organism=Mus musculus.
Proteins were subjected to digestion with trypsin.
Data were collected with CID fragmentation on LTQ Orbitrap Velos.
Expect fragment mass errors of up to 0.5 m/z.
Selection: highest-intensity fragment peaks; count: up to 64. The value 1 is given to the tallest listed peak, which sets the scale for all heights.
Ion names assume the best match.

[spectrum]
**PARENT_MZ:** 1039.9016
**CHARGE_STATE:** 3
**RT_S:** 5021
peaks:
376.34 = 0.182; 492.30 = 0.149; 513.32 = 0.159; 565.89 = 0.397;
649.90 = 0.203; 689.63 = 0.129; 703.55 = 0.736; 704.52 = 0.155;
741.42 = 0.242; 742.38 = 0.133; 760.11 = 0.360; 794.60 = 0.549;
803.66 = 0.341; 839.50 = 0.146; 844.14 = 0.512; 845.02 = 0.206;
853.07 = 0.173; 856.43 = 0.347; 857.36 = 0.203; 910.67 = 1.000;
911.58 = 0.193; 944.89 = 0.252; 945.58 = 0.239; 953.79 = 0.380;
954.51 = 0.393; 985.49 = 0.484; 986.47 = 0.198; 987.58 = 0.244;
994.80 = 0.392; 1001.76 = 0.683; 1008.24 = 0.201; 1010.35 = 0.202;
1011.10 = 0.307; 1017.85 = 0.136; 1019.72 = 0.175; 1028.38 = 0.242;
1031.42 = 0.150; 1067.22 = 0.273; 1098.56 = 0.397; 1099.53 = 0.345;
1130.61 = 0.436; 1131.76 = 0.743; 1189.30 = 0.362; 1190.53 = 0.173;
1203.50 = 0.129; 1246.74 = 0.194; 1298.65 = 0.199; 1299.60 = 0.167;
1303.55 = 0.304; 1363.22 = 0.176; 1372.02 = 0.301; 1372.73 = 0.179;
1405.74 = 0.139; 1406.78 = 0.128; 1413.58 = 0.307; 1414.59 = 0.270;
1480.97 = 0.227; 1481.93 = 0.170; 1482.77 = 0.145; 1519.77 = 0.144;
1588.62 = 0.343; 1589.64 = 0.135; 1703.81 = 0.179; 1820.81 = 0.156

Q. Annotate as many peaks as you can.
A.
376.34: y(1)
513.32: y(2)
741.42: y(4)
856.43: y(5)
985.49: y(6)
1098.56: y(7)
1298.65: y(9)
649.90: y(9)(2+)
1413.58: y(10)
994.80: y(15)(2+)
1130.61: b(6)
565.89: b(6)(2+)
1405.74: b(8)
703.55: b(8)(2+)
760.11: b(9)(2+)
803.66: b(10)(2+)
853.07: b(11)(2+)
910.67: b(12)(2+)
954.51: b(13)(2+)
1010.35: b(14)(2+)
1067.22: b(15)(2+)
1131.76: b(16)(2+)
1189.30: b(17)(2+)
1303.55: b(19)(2+)
1372.02: b(20)(2+)
839.50: y(5)-NH3
794.60: b(10)-H2O(2+)
1001.76: b(14)-H2O(2+)
987.58: a(5)
742.38: y(4) iso1
857.36: y(5) iso1
986.47: y(6) iso1
1099.53: y(7) iso1
1299.60: y(9) iso1
1406.78: b(8) iso1
1414.59: y(10) iso1

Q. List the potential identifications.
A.
#1 [+229.1629]-K[+229.1629]EEVADFQLSVDSLLEDNNHK[+229.1629] | 99%

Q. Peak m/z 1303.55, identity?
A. The peak at m/z 1303.55 is the ion b(19)(2+), which here means the first 19 residues (KEEVADFQLSVDSLLEDNN), charge 2+.

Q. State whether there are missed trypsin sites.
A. 1, located after K1.

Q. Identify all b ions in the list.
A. b6, b8, b9, b10, b11, b12, b13, b14, b15, b16, b17, b19 and b20.